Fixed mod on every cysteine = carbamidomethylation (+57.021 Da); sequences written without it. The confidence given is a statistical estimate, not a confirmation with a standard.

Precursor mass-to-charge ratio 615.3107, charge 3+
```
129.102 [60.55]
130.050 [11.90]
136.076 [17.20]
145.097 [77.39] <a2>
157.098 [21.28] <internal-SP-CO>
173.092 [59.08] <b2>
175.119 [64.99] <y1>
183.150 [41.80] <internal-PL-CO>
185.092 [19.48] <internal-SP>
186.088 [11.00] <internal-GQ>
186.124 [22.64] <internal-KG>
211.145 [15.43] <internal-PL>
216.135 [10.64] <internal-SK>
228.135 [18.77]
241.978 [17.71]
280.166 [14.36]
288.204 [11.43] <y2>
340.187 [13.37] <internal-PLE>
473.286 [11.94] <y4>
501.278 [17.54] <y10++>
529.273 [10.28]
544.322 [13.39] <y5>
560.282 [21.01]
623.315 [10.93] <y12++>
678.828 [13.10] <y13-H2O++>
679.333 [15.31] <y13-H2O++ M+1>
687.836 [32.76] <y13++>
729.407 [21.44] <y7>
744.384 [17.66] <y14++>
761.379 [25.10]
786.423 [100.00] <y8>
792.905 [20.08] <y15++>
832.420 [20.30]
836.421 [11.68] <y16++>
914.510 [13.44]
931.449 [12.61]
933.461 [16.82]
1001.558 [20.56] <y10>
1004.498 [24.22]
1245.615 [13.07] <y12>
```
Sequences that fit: {"TASPLEDESKGGQANALR": "firm"}
Formula: C75H126N24O30
Theoretical neutral mass: 1842.9072 Da
Mass error: +1.7 ppm
Share of listed intensity explained: 71%
Backbone bonds with an ion: 12 of 17
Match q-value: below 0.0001
Source protein: Nucleoporin autopeptidase (BN1205_074610, B6KBH4)
Position in protein: 885-902
Residues whose order the peaks leave open: T1-A2, D7-E8, S9-K10, G12-Q13, N15-A16

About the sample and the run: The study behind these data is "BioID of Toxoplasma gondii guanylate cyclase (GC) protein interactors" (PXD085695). The sample is from Toxoplasma gondii RH. Experimental condition: strain: RH; material: tachyzoites (purified from human foreskin fibroblasts); treatment: biotin 160 µM; time: 18 h; medium: D10 medium on human foreskin fibroblasts; extract: streptavidin pull-down of biotinylated proteins, on-bead trypsin digest. Peptides were produced with trypsin as the protease. Acquisition was done on Q Exactive.